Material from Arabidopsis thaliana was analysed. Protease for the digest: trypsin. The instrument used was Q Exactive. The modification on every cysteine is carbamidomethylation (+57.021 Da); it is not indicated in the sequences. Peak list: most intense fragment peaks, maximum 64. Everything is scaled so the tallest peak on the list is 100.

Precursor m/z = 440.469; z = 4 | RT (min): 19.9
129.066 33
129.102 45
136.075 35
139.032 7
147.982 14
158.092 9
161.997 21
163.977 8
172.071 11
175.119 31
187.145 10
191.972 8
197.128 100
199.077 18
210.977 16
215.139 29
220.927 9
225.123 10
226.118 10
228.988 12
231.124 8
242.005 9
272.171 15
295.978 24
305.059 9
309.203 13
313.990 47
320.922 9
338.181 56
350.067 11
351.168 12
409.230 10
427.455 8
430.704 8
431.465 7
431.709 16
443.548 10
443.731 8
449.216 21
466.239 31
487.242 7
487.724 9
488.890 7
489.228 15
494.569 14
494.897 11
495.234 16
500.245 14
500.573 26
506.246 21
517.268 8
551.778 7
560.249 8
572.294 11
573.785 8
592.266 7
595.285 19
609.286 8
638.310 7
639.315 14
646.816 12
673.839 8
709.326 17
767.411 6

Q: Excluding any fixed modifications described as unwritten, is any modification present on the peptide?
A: The answer is no.

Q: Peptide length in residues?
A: A total of 14 residues.

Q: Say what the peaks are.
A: immonium Y = 136.08, y1-NH3 = 158.09, y1 = 175.12, a2 = 215.14, b2-H2O = 225.12, y2 = 338.18, y3-NH3 = 449.22, y3 = 466.24, y11+++ = 487.24, y7++ = 487.72, y12+++ = 506.25, y8++ = 551.78, b10-H2O++ = 573.79, y4 = 595.29, y9++ = 609.29, b11-H2O++ = 638.31, b6-H2O = 639.32, y5 = 709.33, b7-H2O = 767.41

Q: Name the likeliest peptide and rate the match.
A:
1. EIGNKDKHQNEQYR [99%]